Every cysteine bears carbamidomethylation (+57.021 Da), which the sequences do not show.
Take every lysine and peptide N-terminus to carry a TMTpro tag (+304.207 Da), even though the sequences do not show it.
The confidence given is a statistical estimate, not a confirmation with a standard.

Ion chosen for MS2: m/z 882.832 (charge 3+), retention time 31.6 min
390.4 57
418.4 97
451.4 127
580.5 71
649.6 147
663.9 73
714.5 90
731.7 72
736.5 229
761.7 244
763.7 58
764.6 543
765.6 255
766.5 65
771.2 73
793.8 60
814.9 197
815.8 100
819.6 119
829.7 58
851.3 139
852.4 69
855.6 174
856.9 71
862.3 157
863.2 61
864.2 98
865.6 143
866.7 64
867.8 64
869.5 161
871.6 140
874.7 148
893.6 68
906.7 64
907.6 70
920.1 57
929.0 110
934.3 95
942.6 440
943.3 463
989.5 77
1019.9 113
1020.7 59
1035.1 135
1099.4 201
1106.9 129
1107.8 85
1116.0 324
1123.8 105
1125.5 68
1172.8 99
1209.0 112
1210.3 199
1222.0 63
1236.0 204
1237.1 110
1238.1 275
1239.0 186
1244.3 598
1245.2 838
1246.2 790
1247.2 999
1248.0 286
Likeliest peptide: IGSTENISNTKEPSEK (fairly high)
Cleavages seen: 8 of 15
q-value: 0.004
From protein: E3 ubiquitin-protein ligase RBBP6 (RBBP6, Q7Z6E9)
Position in protein: 1219-1234
Taxon: Homo sapiens
Measured neutral mass: 2645.474 Da
Residues the ladder does not order: G2-N6, N9-K11, P13-S14
Identified fragments: 390.4 -> a1+ | 418.4 -> b1+ | 451.4 -> y1+ | 580.5 -> y2+ | 764.6 -> y4+ | 765.6 -> y4+ iso1 | 771.2 -> y8++ | 814.9 -> y9++ | 893.6 -> y5+ | 906.7 -> b6+

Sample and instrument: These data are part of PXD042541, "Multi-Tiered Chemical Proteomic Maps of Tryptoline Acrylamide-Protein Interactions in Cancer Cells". The sample comes from Homo sapiens. Sample details: strain: Ramos; material: cells. Peptides were produced with trypsin as the protease. Fragmentation technique: CID. MS2 resolution: low (0.5 m/z tolerance).